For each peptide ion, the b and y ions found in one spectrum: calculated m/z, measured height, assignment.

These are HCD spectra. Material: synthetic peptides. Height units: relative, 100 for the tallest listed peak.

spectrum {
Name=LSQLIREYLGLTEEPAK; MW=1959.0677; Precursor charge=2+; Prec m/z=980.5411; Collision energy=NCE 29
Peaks
1) 147.11 <20> [y1]
2) 218.15 <10> [y2]
3) 315.20 <100> [y3]
4) 442.27 <5> [b4]
5) 444.25 <17> [y4]
6) 573.29 <9> [y5]
7) 587.33 <3> [b10^2]
8) 674.34 <16> [y6]
9) 694.40 <5> [b12^2]
10) 711.45 <6> [b6]
11) 787.42 <4> [y7]
12) 840.49 <6> [b7]
13) 844.44 <12> [y8]
14) 924.00 <3> [y16^2]
15) 957.53 <4> [y9]
16) 1003.56 <5> [b8]
17) 1116.64 <17> [b9]
18) 1173.66 <7> [b10]
19) 1249.63 <4> [y11]
20) 1286.75 <16> [b11]
21) 1387.79 <7> [b12]
22) 1405.73 <3> [y12]
23) 1516.84 <21> [b13]
24) 1645.88 <57> [b14]
25) 1813.97 <4> [b16]
}

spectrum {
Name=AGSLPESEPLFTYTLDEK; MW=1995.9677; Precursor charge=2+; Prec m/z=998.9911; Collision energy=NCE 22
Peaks
1) 216.10 <8> [b3]
2) 276.16 <4> [y2]
3) 329.18 <11> [b4]
4) 391.18 <4> [y3]
5) 426.23 <1> [b5]
6) 504.27 <2> [y4]
7) 555.28 <3> [b6]
8) 605.31 <5> [y5]
9) 642.31 <3> [b7]
10) 768.38 <4> [y6]
11) 771.35 <14> [b8]
12) 834.90 <100> [y14^2]
13) 869.43 <7> [y7]
14) 891.45 <6> [y15^2]
15) 981.49 <3> [b10]
16) 1016.49 <4> [y8]
17) 1128.56 <2> [b11]
18) 1129.58 <2> [y9]
19) 1226.63 <33> [y10]
20) 1229.60 <1> [b12]
21) 1355.67 <5> [y11]
22) 1442.70 <7> [y12]
23) 1571.75 <3> [y13]
24) 1668.80 <29> [y14]
25) 1721.83 <1> [b16]
}

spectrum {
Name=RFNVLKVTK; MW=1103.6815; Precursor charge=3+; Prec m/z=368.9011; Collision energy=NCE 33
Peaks
1) 147.11 <43> [y1]
2) 209.61 <2> [b3^2]
3) 248.16 <44> [y2]
4) 304.18 <19> [b2]
5) 347.23 <26> [y3]
6) 418.22 <100> [b3]
7) 429.27 <4> [b7^2]
8) 475.32 <20> [y4]
9) 517.29 <48> [b4]
10) 588.41 <9> [y5]
11) 630.37 <21> [b5]
12) 758.47 <7> [b6]
}

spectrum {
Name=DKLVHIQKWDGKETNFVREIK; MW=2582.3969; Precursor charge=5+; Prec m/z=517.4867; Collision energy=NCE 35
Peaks
1) 147.11 <100> [y1]
2) 244.13 <31> [b2]
3) 260.20 <72> [y2]
4) 297.17 <17> [b5^2]
5) 353.72 <3> [b6^2]
6) 357.21 <21> [b3]
7) 379.21 <6> [y9^3]
8) 383.56 <4> [b9^3]
9) 389.24 <5> [y3]
10) 396.24 <6> [y6^2]
11) 417.75 <4> [b7^2]
12) 421.90 <13> [b10^3]
13) 440.91 <86> [y11^3]
14) 453.26 <12> [y7^2]
15) 456.28 <12> [b4]
16) 481.79 <5> [b8^2]
17) 483.61 <6> [b12^3]
18) 503.79 <37> [y8^2]
19) 526.62 <4> [b13^3]
20) 541.28 <9> [y13^3]
21) 545.34 <14> [y4]
22) 560.30 <4> [b14^3]
23) 568.31 <69> [y9^2]
24) 574.83 <15> [b9^2]
25) 583.98 <10> [y14^3]
26) 593.34 <41> [b5]
27) 626.67 <5> [y15^3]
28) 632.36 <35> [y10^2]
29) 644.41 <15> [y5]
30) 647.34 <8> [b16^3]
31) 660.86 <38> [b11^2]
32) 664.36 <21> [y16^3]
33) 706.42 <8> [b6]
34) 710.05 <19> [y17^3]
35) 718.38 <22> [y12^2]
36) 732.40 <10> [b18^3]
37) 775.41 <8> [b19^3]
38) 791.48 <8> [y6]
39) 811.42 <23> [y13^2]
40) 875.47 <9> [y14^2]
41) 905.52 <10> [y7]
42) 1006.57 <8> [y8]
43) 1135.61 <6> [y9]
}

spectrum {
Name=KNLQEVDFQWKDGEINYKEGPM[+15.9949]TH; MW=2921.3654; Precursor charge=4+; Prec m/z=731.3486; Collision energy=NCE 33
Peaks
1) 156.08 <100> [y1]
2) 243.15 <12> [b2]
3) 257.12 <32> [y2]
4) 344.14 <4> [y6^2]
5) 356.23 <12> [b3]
6) 404.16 <4> [y3]
7) 408.19 <11> [y7^2]
8) 414.22 <2> [b7^2]
9) 484.29 <5> [b4]
10) 489.72 <5> [y8^2]
11) 501.21 <14> [y4]
12) 545.59 <2> [y14^3]
13) 546.74 <4> [y9^2]
14) 558.23 <36> [y5]
15) 603.28 <5> [y10^2]
16) 613.33 <12> [b5]
17) 687.28 <25> [y6]
18) 696.32 <5> [y12^2]
19) 699.32 <7> [y17^3]
20) 712.40 <12> [b6]
21) 753.83 <9> [y13^2]
22) 766.38 <5> [b12^2]
23) 808.06 <4> [b20^3]
24) 815.37 <12> [y7]
25) 817.88 <9> [y14^2]
26) 827.43 <30> [b7]
27) 859.41 <9> [b14^2]
28) 910.92 <5> [y15^2]
29) 915.95 <2> [b15^2]
30) 972.98 <5> [b16^2]
31) 974.49 <9> [b8]
32) 978.43 <5> [y8]
33) 1092.48 <5> [y9]
34) 1102.55 <9> [b9]
35) 1288.63 <4> [b10]
}

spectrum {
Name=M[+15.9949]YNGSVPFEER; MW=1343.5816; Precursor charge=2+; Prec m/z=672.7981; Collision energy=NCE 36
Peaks
1) 175.12 <19> [y1]
2) 304.16 <27> [y2]
3) 311.11 <21> [b2]
4) 339.17 <5> [y5^2]
5) 425.15 <7> [b3]
6) 433.20 <4> [y3]
7) 482.17 <3> [b4]
8) 580.27 <6> [y4]
9) 677.33 <100> [y5]
10) 776.39 <14> [y6]
11) 863.43 <13> [y7]
12) 920.45 <41> [y8]
13) 1034.49 <49> [y9]
14) 1197.55 <10> [y10]
}

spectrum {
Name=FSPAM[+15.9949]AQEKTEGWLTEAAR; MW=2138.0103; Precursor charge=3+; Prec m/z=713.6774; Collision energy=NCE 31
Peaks
1) 175.12 <73> [y1]
2) 235.11 <50> [b2]
3) 317.19 <22> [y3]
4) 446.24 <22> [y4]
5) 547.28 <100> [y5]
6) 660.37 <80> [y6]
7) 695.85 <12> [y12^2]
8) 759.88 <11> [y13^2]
9) 795.40 <41> [y14^2]
10) 846.45 <35> [y7]
11) 868.92 <34> [y15^2]
12) 903.47 <59> [y8]
13) 904.44 <68> [y16^2]
14) 952.96 <69> [y17^2]
15) 996.48 <11> [y18^2]
16) 1032.51 <37> [y9]
17) 1133.56 <32> [y10]
}

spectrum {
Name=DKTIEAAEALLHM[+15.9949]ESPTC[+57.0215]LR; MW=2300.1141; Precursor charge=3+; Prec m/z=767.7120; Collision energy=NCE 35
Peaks
1) 173.09 <8> [b3^2]
2) 175.12 <96> [y1]
3) 244.13 <100> [b2]
4) 288.20 <12> [y2]
5) 345.18 <61> [b3]
6) 448.23 <8> [y3]
7) 458.26 <11> [b4]
8) 549.28 <5> [y4]
9) 573.76 <55> [y9^2]
10) 587.30 <12> [b5]
11) 630.30 <15> [y10^2]
12) 646.33 <55> [y5]
13) 686.84 <10> [y11^2]
14) 722.36 <23> [y12^2]
15) 729.38 <17> [b7]
16) 733.37 <56> [y6]
17) 786.88 <12> [y13^2]
18) 822.40 <20> [y14^2]
19) 857.92 <33> [y15^2]
20) 858.42 <18> [b8]
21) 862.41 <53> [y7]
22) 922.44 <51> [y16^2]
23) 929.46 <11> [b9]
24) 978.98 <14> [y17^2]
25) 1009.44 <32> [y8]
26) 1029.50 <30> [y18^2]
27) 1146.50 <33> [y9]
28) 1259.59 <11> [y10]
}

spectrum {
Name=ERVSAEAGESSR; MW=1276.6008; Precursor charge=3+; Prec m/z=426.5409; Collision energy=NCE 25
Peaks
1) 175.12 <8> [y1]
2) 262.15 <10> [y2]
3) 268.13 <6> [y5^2]
4) 303.65 <9> [y6^2]
5) 336.67 <8> [b6^2]
6) 349.18 <58> [y3]
7) 372.19 <12> [b7^2]
8) 472.25 <7> [b4]
9) 478.23 <30> [y4]
10) 535.25 <100> [y5]
11) 543.29 <41> [b5]
12) 606.28 <42> [y6]
13) 672.33 <84> [b6]
14) 743.37 <19> [b7]
15) 800.39 <12> [b8]
}

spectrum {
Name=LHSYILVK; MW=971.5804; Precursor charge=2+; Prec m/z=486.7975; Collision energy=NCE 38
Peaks
1) 147.11 <94> [y1]
2) 246.18 <38> [y2]
3) 251.15 <100> [b2]
4) 338.18 <24> [b3]
5) 359.27 <24> [y3]
6) 430.26 <20> [y7^2]
7) 472.35 <7> [y4]
8) 501.25 <61> [b4]
9) 614.33 <54> [b5]
10) 635.41 <5> [y5]
11) 722.44 <24> [y6]
12) 727.41 <7> [b6]
13) 859.50 <3> [y7]
}

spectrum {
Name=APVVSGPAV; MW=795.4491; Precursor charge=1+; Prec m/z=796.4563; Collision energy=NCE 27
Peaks
1) 169.10 <16> [b2]
2) 189.12 <1> [y2]
3) 268.17 <64> [b3]
4) 286.18 <63> [y3]
5) 343.20 <43> [y4]
6) 367.23 <83> [b4]
7) 430.23 <100> [y5]
8) 454.27 <88> [b5]
9) 511.29 <100> [b6]
10) 529.30 <79> [y6]
11) 608.34 <13> [b7]
12) 628.37 <6> [y7]
13) 679.38 <64> [b8]
14) 725.42 <15> [y8]
}

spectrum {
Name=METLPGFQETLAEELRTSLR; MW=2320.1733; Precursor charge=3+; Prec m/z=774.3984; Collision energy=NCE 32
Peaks
1) 175.12 <2> [y1]
2) 261.09 <13> [b2]
3) 362.14 <17> [b3]
4) 644.86 <2> [y11^2]
5) 709.39 <3> [y12^2]
6) 773.42 <4> [y13^2]
7) 846.95 <3> [y14^2]
8) 875.46 <10> [y15^2]
9) 923.99 <100> [y16^2]
10) 980.53 <5> [y17^2]
11) 1031.05 <12> [y18^2]
12) 1095.57 <3> [y19^2]
}

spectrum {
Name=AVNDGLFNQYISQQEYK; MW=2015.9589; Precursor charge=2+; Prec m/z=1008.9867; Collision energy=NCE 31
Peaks
1) 147.11 <28> [y1]
2) 171.11 <28> [b2]
3) 285.16 <21> [b3]
4) 310.18 <30> [y2]
5) 400.18 <25> [b4]
6) 439.22 <9> [y3]
7) 457.20 <10> [b5]
8) 567.28 <27> [y4]
9) 695.34 <18> [y5]
10) 782.37 <100> [y6]
11) 895.45 <37> [y7]
12) 1058.52 <40> [y8]
13) 1186.57 <22> [y9]
14) 1300.62 <49> [y10]
15) 1447.69 <48> [y11]
16) 1617.79 <9> [y13]
}

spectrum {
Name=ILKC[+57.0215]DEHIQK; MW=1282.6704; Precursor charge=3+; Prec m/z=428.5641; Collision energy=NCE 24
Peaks
1) 147.11 <9> [y1]
2) 227.18 <12> [b2]
3) 263.16 <4> [y4^2]
4) 275.17 <6> [y2]
5) 327.68 <14> [y5^2]
6) 380.19 <1> [b6^2]
7) 388.26 <7> [y3]
8) 448.72 <6> [b7^2]
9) 465.21 <16> [y7^2]
10) 505.26 <3> [b8^2]
11) 525.31 <4> [y4]
12) 529.26 <100> [y8^2]
13) 569.29 <5> [b9^2]
14) 585.80 <78> [y9^2]
15) 630.33 <11> [b5]
16) 654.36 <3> [y5]
17) 759.37 <1> [b6]
18) 769.38 <3> [y6]
19) 896.43 <4> [b7]
20) 929.41 <16> [y7]
}